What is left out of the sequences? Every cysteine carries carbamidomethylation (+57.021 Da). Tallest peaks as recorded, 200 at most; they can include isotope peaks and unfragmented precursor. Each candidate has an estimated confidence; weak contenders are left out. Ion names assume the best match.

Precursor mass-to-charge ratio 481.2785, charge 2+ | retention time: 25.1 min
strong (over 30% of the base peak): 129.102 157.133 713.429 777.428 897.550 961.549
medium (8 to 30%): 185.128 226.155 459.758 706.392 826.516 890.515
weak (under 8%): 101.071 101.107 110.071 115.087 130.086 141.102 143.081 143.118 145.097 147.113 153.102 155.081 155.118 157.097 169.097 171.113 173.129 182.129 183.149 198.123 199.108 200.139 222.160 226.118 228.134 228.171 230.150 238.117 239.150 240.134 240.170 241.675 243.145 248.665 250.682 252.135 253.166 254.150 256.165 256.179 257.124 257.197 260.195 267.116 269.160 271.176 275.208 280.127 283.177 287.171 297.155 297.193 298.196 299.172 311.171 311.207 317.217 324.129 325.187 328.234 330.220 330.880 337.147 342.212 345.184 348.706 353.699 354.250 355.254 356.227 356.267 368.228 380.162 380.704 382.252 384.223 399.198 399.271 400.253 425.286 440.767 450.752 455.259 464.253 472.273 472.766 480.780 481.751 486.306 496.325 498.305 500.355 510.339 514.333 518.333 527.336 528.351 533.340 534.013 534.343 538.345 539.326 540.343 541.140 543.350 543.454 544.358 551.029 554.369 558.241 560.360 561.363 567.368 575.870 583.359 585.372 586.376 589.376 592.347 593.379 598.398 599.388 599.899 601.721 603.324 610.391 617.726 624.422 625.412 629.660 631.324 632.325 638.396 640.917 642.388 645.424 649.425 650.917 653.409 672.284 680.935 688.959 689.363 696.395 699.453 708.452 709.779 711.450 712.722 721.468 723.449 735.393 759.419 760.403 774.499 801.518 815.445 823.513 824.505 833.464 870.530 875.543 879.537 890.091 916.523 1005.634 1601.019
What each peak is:
* 147.113 = y1
* 260.195 = y2
* 317.217 = y3
* 464.253 = y4
* 592.347 = y5
* 706.392 = y6
* 353.699 = y6²⁺
* 777.428 = y7
* 890.515 = y8
* 185.128 = b2
* 256.165 = b3
* 498.305 = b5
* 815.445 = b8
* 129.102 = y1-H2O
* 130.086 = y1-NH3
* 400.253 = y4-CH4SO
* 528.351 = y5-CH4SO
* 689.363 = y6-NH3
* 345.184 = y6-NH3²⁺
* 713.429 = y7-CH4SO
* 760.403 = y7-NH3
* 380.704 = y7-NH3²⁺
* 826.516 = y8-CH4SO
* 157.133 = a2
* 228.171 = a3
* 472.273 = p-H2O²⁺
* 472.766 = p-NH3²⁺
* 961.549 = p
* 299.172 = internal LAN
* 101.107 = immonium K
Top candidate: ALANKM[Oxidation]GLK (99%)
Mods: oxidation on M6 | Molecular formula: C41H76N12O12S | Error: -0.2 ppm | Intensity explained: 61% | Bond coverage: 8 of 8 | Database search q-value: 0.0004 | Protein: Beclin-1 (BECN1, Q14457) | Location: 316-324

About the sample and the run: The sample derives from Homo sapiens. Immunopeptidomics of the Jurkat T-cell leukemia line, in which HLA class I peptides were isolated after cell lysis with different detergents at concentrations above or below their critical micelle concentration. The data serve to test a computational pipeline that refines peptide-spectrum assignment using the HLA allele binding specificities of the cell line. The peptides went into the measurement without being digested by a protease. Note that the instrument was Orbitrap Fusion Lumos.